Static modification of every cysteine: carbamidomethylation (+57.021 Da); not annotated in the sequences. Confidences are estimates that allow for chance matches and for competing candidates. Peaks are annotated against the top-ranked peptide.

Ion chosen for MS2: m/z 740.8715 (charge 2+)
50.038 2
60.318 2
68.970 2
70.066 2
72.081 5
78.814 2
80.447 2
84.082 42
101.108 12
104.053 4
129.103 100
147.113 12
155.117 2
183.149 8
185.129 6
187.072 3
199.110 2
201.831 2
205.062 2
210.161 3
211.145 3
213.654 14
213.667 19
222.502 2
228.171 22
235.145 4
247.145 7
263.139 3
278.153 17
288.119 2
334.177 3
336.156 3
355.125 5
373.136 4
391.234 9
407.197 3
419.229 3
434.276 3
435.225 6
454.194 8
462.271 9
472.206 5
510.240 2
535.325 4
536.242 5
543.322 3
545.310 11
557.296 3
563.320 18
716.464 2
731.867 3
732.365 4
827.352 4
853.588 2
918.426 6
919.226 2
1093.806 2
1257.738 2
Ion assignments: 147.113: y1 +K | 278.153: y2 +M | 407.197: y3 +E | 536.242: y4 +E | 918.426: y8 | 510.240: y9²⁺ +T | 228.171: b2 +KV | 391.234: b3 +Y | 462.271: b4 +A | 563.320: b5 +T | 129.103: y1-H2O | 210.161: b2-H2O | 211.145: b2-NH3 | 545.310: b5-H2O | 101.108: a1 | 434.276: a4 | 535.325: a5 | 731.867: p-H2O²⁺ | 732.365: p-NH3²⁺ | 334.177: internal-VYA | 336.156: internal-YAT | 435.225: internal-VYAT | 70.066: immonium P | 72.081: immonium V | 84.082: immonium K-NH3 | 104.053: immonium M
Match: KVYATPGVEEEMK 99%
Mods: none
Chemical formula: C65H105N15O22S
Calculated mass: 1479.7279 Da
Precursor error: +0.3 ppm
Bond coverage: 8 of 12
Protein: Bifunctional purine biosynthesis protein ADE16 (ADE16, J9VJP1)

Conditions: This one is from Cryptococcus neoformans VNI. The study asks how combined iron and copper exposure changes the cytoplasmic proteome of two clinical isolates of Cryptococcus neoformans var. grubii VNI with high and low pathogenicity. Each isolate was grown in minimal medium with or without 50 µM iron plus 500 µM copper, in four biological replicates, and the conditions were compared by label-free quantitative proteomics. Sample conditions: strain: clinical isolate 2807 (VNI); material: cytoplasmic protein extract of yeast cells; medium: minimal medium. For digestion, trypsin was used. Analysis was carried out on Q Exactive HF.